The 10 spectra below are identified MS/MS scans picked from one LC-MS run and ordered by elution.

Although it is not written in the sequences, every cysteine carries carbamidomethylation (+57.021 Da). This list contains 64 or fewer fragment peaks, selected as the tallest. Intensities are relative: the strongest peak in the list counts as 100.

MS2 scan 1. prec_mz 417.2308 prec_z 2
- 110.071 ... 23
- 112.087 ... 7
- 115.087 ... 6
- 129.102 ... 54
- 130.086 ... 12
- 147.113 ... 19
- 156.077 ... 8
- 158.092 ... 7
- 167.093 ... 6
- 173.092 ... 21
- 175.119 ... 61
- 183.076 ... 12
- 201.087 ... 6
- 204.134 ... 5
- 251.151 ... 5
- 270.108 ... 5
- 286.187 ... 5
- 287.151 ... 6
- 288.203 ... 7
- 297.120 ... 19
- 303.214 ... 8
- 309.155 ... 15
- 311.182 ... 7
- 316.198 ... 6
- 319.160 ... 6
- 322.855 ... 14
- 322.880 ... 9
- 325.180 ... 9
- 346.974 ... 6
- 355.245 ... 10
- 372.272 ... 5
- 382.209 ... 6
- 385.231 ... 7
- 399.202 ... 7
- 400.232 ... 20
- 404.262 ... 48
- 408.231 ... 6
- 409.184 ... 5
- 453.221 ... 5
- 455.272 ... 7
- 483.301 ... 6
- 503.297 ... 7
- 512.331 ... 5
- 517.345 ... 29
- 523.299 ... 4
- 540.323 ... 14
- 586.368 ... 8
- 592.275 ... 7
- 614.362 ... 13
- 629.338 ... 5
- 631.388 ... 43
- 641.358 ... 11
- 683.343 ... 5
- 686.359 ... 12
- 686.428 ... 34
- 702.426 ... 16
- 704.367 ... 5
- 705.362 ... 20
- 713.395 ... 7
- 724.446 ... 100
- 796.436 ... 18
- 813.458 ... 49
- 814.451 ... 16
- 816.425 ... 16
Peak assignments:
* 129.10 = y(1)-H2O
* 705.36 = y(6)
* 147.11 = y(1)
* 130.09 = y(1)-NH3
* 641.36 = y(6)-CH4SO
* 592.28 = y(5)
* 385.23 = precursor-CH4SO++
* 408.23 = precursor-H2O++
Suggested sequence: KLNM[Oxidation]SPK
Estimated confidence: 90%
Runners-up: none in contention
Calculated mass: 832.4477 Da; Share of listed intensity explained: 14%

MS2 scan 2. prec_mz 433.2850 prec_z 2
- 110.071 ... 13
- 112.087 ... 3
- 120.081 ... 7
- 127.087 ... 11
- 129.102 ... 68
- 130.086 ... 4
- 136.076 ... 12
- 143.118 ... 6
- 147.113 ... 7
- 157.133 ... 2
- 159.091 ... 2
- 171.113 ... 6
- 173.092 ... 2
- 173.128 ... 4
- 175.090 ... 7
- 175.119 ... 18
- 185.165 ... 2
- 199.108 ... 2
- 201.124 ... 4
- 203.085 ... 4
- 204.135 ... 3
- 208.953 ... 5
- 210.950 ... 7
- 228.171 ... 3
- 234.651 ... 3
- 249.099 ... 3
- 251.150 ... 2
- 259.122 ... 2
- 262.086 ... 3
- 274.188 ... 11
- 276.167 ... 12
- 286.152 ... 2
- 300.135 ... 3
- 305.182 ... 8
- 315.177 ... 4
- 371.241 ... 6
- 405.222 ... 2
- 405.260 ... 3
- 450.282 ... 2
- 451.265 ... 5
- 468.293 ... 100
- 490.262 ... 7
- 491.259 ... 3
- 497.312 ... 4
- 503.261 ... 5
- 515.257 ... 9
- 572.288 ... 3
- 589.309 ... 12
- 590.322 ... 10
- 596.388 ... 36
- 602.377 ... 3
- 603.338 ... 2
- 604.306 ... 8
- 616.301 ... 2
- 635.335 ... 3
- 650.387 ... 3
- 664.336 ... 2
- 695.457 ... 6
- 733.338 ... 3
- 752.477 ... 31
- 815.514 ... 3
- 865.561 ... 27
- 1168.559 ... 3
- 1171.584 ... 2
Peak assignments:
* 468.29 = y(4)
* 596.39 = y(5)
* 752.48 = y(7)
* 865.56 = precursor
* 175.12 = y(1)
* 274.19 = y(2)
* 371.24 = y(3)
* 695.46 = y(6)
* 171.11 = b(2)
* 143.12 = a(2)
* 451.27 = y(4)-NH3
* 228.17 = VK internal
* 234.65 = y(4)++
* 112.09 = imm R-NH3
* 450.28 = y(4)-H2O
Suggested sequence: LGVKPPVR
Estimated confidence: 99%
Runners-up: none in contention
Calculated mass: 864.5545 Da; Share of listed intensity explained: 47%

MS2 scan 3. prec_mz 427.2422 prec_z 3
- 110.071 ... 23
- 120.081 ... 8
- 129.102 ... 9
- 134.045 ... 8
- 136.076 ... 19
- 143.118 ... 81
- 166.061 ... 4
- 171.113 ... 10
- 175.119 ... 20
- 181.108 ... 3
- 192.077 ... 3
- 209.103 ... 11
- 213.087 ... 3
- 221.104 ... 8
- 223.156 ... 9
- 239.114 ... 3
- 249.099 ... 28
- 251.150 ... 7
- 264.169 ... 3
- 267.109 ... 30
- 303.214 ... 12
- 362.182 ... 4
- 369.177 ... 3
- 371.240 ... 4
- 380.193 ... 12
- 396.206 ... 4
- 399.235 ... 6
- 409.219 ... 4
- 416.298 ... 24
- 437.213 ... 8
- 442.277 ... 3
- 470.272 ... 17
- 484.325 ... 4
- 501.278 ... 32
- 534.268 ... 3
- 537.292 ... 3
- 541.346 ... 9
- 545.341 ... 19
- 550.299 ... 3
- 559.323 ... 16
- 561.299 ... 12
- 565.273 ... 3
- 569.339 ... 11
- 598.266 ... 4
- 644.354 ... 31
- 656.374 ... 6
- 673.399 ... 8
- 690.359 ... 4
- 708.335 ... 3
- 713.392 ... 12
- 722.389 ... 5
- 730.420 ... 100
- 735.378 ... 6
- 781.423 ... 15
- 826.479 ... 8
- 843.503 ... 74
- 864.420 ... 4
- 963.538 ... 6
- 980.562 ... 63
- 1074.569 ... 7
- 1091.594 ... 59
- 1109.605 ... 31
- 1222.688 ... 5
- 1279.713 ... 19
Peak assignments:
* 730.42 = y(6)
* 143.12 = a(2)
* 843.50 = y(7)
* 980.56 = y(8)
* 1091.59 = y(9)-H2O
* 1109.61 = y(9)
* 267.11 = EH internal
* 249.10 = EH-H2O internal
* 416.30 = y(3)
* 110.07 = imm H
* 175.12 = y(1)
* 545.34 = y(4)
* 1279.71 = precursor
* 713.39 = y(6)-NH3
* 380.19 = IEH internal
* 303.21 = y(2)
* 171.11 = b(2)
* 223.16 = HI-CO internal
* 826.48 = y(7)-NH3
* 673.40 = y(5)
* 437.21 = b(4)
* 251.15 = HI internal
* 735.38 = b(7)
* 963.54 = y(8)-NH3
* 656.37 = y(5)-NH3
* 1222.69 = y(10)
* 362.18 = IEH-H2O internal
* 864.42 = b(8)
* 409.22 = a(4)
* 550.30 = b(5)
* 239.11 = EH-CO internal
* 264.17 = y(4)-H2O++
Suggested sequence: GIEHIGQELKR
Estimated confidence: 99%
Runners-up: none in contention
Calculated mass: 1278.7044 Da; Share of listed intensity explained: 72%

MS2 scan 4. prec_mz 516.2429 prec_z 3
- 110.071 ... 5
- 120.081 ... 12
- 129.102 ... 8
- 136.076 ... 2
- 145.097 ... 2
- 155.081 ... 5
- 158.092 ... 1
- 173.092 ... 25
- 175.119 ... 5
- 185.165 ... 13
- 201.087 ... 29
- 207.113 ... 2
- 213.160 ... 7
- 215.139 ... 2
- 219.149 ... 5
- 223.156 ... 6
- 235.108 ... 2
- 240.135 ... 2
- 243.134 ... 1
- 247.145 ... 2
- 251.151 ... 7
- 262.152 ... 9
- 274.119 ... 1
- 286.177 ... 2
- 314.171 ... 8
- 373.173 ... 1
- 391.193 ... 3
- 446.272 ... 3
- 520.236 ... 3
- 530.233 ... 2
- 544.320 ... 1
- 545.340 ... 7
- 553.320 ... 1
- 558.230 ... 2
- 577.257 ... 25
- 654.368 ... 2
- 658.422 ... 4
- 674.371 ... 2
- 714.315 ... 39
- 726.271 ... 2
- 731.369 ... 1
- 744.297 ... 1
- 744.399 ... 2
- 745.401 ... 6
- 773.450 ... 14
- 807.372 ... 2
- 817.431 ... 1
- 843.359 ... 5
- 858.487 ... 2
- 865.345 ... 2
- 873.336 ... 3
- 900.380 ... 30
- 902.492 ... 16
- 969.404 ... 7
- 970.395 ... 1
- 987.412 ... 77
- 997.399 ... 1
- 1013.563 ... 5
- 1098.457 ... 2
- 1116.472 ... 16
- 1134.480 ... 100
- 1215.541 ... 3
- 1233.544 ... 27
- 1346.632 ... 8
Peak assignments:
* 1134.48 = y(10)
* 987.41 = y(9)
* 714.32 = y(6)
* 900.38 = y(8)
* 201.09 = b(2)
* 1233.54 = y(11)
* 173.09 = a(2)
* 577.26 = y(5)
* 1116.47 = y(10)-H2O
* 185.17 = LV-CO internal
* 120.08 = imm F
* 262.15 = y(2)
* 314.17 = b(3)
* 1346.63 = y(12)
* 969.40 = y(9)-H2O
* 213.16 = LV internal
* 219.15 = VF-CO internal
* 843.36 = y(7)
* 175.12 = y(1)
* 110.07 = imm H
* 1215.54 = y(11)-H2O
* 391.19 = y(3)
* 520.24 = y(4)
* 215.14 = EL-CO internal
* 235.11 = FS internal
* 247.15 = VF internal
* 207.11 = FS-CO internal
* 286.18 = a(3)
* 158.09 = y(1)-NH3
* 243.13 = EL internal
Suggested sequence: AELVFSGEHGEESR
Estimated confidence: 99%
Runners-up: none in contention
Calculated mass: 1545.7059 Da; Share of listed intensity explained: 79%

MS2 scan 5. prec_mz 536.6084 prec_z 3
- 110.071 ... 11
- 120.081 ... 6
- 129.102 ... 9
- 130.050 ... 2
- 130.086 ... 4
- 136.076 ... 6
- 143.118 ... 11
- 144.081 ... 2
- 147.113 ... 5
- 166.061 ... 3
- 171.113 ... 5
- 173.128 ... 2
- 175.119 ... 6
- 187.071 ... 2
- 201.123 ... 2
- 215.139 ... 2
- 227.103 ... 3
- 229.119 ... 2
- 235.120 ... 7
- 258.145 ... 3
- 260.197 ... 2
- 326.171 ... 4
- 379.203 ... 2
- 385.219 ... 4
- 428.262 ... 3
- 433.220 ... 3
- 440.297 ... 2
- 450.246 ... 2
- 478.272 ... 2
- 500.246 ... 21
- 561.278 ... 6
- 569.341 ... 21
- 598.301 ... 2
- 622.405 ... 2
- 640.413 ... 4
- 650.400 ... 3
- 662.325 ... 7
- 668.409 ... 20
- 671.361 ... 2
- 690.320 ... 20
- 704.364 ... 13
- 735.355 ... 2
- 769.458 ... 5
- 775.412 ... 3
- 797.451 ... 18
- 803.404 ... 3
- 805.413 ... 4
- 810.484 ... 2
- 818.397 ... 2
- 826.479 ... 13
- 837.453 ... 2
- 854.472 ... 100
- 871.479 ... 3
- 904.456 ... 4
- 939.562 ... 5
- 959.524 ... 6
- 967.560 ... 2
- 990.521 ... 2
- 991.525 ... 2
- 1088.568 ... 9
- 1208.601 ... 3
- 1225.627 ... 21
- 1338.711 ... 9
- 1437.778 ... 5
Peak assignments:
* 690.32 = b(5)
* 704.36 = y(6)
* 129.10 = y(1)-H2O
* 662.33 = a(5)
* 561.28 = b(4)
* 120.08 = imm F
* 147.11 = y(1)
* 904.46 = b(7)
* 805.41 = y(7)
* 130.09 = y(1)-NH3
* 433.22 = b(3)
* 803.40 = b(6)
* 775.41 = a(6)
* 379.20 = y(3)
* 144.08 = b(2)-NH3++
* 478.27 = y(4)
Suggested sequence: RFEQEITPEVMTK
Estimated confidence: 99%
Runners-up: none in contention
Calculated mass: 1606.8025 Da; Share of listed intensity explained: 20%

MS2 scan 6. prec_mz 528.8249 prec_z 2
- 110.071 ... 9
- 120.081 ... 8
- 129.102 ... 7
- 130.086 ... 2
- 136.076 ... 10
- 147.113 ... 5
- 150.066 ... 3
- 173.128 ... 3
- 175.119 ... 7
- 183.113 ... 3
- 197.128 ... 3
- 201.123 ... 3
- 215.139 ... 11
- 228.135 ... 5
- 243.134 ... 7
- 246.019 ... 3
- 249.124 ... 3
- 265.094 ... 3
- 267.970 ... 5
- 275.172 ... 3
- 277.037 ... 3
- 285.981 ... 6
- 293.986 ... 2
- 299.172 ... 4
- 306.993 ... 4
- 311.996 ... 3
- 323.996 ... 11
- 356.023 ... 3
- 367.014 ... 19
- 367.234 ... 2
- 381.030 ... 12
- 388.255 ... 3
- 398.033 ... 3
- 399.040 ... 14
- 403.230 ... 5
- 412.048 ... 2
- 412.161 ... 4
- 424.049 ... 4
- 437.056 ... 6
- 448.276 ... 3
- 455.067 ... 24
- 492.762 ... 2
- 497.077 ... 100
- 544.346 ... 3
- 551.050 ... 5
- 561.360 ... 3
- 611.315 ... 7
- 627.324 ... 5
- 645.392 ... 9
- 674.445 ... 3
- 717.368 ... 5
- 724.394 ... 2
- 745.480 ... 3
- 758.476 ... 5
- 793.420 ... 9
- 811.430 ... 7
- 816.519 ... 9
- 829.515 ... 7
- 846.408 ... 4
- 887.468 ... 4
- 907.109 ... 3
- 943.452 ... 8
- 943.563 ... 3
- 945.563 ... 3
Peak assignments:
* 645.39 = y(7)
* 129.10 = y(1)-H2O
* 829.52 = y(9)
* 228.14 = b(2)
* 147.11 = y(1)
* 758.48 = y(8)
* 299.17 = b(3)
* 943.56 = y(10)
* 201.12 = y(2)-NH3
* 388.26 = y(4)
* 544.35 = y(6)
* 275.17 = y(3)
* 130.09 = y(1)-NH3
Suggested sequence: INALTGVIGAK
Estimated confidence: 90%
Runners-up: none in contention
Calculated mass: 1055.6339 Da; Share of listed intensity explained: 13%

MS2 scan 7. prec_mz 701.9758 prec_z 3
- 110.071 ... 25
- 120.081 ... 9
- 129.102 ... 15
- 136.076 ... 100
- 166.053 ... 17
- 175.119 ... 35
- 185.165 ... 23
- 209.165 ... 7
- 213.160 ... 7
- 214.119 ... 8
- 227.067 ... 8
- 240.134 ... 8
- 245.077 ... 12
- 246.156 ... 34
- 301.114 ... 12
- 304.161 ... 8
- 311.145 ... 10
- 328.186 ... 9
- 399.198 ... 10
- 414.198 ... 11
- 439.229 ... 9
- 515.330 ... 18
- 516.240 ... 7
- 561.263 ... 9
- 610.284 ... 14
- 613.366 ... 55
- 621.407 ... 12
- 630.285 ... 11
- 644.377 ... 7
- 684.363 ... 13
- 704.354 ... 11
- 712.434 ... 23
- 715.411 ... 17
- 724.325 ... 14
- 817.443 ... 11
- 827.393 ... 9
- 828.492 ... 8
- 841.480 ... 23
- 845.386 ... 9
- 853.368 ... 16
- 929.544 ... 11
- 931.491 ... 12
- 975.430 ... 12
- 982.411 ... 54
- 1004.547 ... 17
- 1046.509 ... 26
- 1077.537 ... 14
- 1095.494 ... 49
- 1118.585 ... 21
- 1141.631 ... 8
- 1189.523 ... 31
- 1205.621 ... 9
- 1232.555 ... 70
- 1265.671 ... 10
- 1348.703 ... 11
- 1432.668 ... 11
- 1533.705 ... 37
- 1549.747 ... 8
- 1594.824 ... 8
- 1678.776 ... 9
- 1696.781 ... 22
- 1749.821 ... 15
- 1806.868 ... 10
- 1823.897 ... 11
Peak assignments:
* 136.08 = imm Y
* 1232.56 = y(10)
* 982.41 = y(8)
* 1095.49 = y(9)
* 1533.71 = y(13)
* 175.12 = y(1)
* 246.16 = y(2)
* 110.07 = imm H
* 1696.78 = y(14)
* 853.37 = y(7)
* 724.33 = y(6)
* 245.08 = b(2)
* 1432.67 = y(12)
* 1678.78 = y(14)-H2O
* 561.26 = y(5)
* 439.23 = TSIH internal
* 227.07 = b(2)-H2O
Suggested sequence: EDYYTSIHIEEYEADAR
Estimated confidence: 99%
Runners-up: none in contention
Calculated mass: 2102.9069 Da; Share of listed intensity explained: 45%

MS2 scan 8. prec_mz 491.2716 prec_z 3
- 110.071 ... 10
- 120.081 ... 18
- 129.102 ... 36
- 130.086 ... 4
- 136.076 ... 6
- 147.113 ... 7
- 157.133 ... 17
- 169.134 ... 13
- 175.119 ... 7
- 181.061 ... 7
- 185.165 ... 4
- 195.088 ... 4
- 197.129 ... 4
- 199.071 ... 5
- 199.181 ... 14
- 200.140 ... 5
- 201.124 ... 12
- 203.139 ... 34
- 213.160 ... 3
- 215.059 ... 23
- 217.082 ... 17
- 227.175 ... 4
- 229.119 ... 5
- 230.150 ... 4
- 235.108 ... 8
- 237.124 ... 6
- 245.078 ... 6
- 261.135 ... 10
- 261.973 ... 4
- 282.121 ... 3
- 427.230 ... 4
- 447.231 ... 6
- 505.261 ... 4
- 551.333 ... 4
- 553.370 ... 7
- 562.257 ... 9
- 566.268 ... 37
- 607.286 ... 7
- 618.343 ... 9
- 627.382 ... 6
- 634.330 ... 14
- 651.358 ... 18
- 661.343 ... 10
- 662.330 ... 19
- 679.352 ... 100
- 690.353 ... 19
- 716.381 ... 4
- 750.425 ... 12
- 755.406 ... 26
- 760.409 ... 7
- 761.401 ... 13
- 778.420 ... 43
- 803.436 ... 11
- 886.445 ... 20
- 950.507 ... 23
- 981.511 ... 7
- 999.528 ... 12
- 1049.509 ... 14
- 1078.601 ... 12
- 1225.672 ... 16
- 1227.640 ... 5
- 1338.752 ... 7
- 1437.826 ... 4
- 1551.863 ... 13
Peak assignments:
* 566.27 = y(10)-NH3++
* 129.10 = y(1)-H2O
* 120.08 = imm F
* 1049.51 = y(9)
* 199.18 = a(2)
* 110.07 = imm H
* 661.34 = y(5)
* 147.11 = y(1)
* 1227.64 = y(11)-H2O
* 130.09 = y(1)-NH3
* 227.18 = b(2)
Suggested sequence: IIPVTSAEHVFMK
Estimated confidence: 90%
Runners-up: none in contention
Calculated mass: 1470.7905 Da; Share of listed intensity explained: 20%

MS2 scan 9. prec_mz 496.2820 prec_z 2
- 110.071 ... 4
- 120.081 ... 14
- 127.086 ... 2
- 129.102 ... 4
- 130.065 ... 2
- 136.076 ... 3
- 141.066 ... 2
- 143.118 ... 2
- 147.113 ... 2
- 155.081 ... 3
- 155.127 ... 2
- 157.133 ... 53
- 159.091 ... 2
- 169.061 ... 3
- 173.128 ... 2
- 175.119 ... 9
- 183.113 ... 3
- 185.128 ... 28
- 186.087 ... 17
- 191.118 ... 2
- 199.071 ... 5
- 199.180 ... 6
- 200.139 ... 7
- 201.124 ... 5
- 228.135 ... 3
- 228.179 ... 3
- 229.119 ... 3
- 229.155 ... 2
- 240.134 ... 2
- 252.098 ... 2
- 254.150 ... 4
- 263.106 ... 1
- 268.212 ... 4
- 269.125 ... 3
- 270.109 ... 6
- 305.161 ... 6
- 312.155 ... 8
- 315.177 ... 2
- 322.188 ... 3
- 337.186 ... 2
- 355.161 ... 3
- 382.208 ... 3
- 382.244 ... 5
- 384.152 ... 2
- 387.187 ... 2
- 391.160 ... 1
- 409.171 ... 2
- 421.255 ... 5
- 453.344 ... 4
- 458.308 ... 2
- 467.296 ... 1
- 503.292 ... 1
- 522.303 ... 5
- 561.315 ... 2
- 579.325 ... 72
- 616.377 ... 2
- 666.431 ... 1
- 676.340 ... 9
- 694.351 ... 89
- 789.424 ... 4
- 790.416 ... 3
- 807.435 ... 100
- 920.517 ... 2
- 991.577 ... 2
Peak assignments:
* 807.44 = y(7)
* 694.35 = y(6)
* 579.33 = y(5)
* 157.13 = a(2)
* 185.13 = b(2)
* 120.08 = imm F
* 175.12 = y(1)
* 676.34 = y(6)-H2O
* 305.16 = y(2)-NH3
* 421.26 = y(3)
* 201.12 = TV internal
* 522.30 = y(4)
* 789.42 = y(7)-H2O
* 183.11 = TV-H2O internal
* 229.12 = LD internal
* 790.42 = y(7)-NH3
* 322.19 = y(2)
* 920.52 = y(8)
* 561.32 = y(5)-H2O
* 387.19 = LDGT internal
* 173.13 = TV-CO internal
Suggested sequence: ALLDGTVFR
Estimated confidence: 99%
Runners-up: none in contention
Calculated mass: 990.5498 Da; Share of listed intensity explained: 75%

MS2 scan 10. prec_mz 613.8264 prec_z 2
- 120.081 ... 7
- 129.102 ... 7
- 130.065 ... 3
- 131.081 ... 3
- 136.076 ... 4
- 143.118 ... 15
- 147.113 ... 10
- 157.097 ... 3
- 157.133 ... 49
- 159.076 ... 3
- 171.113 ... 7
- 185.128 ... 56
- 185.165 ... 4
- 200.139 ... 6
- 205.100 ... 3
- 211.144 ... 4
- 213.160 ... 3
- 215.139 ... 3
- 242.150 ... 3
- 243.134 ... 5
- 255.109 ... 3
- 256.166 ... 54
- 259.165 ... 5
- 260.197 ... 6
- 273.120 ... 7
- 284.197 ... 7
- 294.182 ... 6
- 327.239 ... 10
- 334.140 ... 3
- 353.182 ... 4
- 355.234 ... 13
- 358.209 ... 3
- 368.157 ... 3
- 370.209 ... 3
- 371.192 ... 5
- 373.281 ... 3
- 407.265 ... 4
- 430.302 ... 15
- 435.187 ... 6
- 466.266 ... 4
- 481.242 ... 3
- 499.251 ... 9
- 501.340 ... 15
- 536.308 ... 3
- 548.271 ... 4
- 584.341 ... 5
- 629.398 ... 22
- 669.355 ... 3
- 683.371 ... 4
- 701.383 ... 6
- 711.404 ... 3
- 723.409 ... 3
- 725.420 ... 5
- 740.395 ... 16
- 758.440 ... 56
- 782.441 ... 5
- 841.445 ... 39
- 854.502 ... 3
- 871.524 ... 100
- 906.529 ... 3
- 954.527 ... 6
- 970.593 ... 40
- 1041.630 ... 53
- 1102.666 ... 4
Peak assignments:
* 841.45 = y(7)
* 740.40 = y(6)
* 147.11 = y(1)
* 273.12 = b(3)
* 120.08 = imm F
* 129.10 = y(1)-H2O
* 294.18 = y(2)
* 954.53 = y(8)
* 407.27 = y(3)
* 683.37 = y(5)
* 131.08 = a(2)
* 536.31 = y(4)
* 159.08 = b(2)
* 255.11 = b(3)-H2O
Suggested sequence: ASNITGFELFK
Estimated confidence: 90%
Runners-up: none in contention
Calculated mass: 1225.6343 Da; Share of listed intensity explained: 15%
Another precursor seems to contribute: ALAVLEQAGLIK (2+), giving b(2) 185.13, b(3) 256.17, y(2) 260.20, b(4) 355.23, y(3) 373.28, y(4) 430.30, y(5) 501.34, y(6) 629.40, b(7) 725.42, y(7) 758.44, y(8) 871.52, y(9) 970.59, y(10) 1041.63

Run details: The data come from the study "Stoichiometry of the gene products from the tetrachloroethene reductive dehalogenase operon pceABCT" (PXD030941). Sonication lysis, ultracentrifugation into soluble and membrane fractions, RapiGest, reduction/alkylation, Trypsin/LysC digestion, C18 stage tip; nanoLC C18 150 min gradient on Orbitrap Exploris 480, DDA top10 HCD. The proteins underwent trypsin digestion. Tandem mass spectra were obtained on Orbitrap Exploris 480.